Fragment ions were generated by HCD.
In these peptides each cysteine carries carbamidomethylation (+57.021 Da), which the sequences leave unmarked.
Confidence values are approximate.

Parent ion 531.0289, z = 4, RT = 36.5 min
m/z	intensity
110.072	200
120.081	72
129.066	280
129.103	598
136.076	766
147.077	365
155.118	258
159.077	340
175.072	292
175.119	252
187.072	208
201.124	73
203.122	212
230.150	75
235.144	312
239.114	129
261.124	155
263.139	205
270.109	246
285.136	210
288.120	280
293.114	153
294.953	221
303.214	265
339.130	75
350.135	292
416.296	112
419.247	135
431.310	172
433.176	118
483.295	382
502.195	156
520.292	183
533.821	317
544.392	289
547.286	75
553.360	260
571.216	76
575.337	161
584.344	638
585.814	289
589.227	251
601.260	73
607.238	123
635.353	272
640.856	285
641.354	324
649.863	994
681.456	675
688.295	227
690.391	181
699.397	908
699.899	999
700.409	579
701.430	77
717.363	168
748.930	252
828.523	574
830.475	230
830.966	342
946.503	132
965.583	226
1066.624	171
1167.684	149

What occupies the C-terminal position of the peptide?
Lysine, i.e. K.

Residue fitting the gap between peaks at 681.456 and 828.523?
The residue mass of phenylalanine (F) is 147.068, which matches the gap of 147.067.

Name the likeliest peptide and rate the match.
SSTGEYVVMTTHFHLKRK
P(correct): 99%

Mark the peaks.
immonium H = 110.072; immonium F = 120.081; y1-H2O = 129.103; immonium Y = 136.076; a2 = 147.077; TG internal = 159.077; b2 = 175.072; GE internal = 187.072; YV-CO internal = 235.144; TH internal = 239.114; YV internal = 263.139; TGE-H2O internal = 270.109; HF internal = 285.136; TGE internal = 288.120; EY internal = 293.114; y2 = 303.214; GEY internal = 350.135; y3 = 431.310; y7²⁺ = 483.295; y8²⁺ = 533.821; y4 = 544.392; y9-H2O²⁺ = 575.337; y9²⁺ = 584.344; b6-H2O = 607.238; y10-H2O²⁺ = 640.856; y10-NH3²⁺ = 641.354; y10²⁺ = 649.863; y5 = 681.456; y11-H2O²⁺ = 690.391; y11²⁺ = 699.397; y11²⁺ 13C = 699.899; y12²⁺ = 748.930; y6 = 828.523; y13²⁺ = 830.475; y7 = 965.583; y8 = 1066.624; y9 = 1167.684

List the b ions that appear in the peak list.
b2.

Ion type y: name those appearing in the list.
y2, y3, y4, y5, y6, y7, y8, y9, y10, y11, y12 and y13.

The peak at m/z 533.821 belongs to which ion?
That peak, m/z 533.821, is y8²⁺: the last 8 residues (THFHLKRK), charge 2+.

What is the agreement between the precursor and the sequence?
The error is +1.3 ppm relative to the theoretical m/z of 531.0282.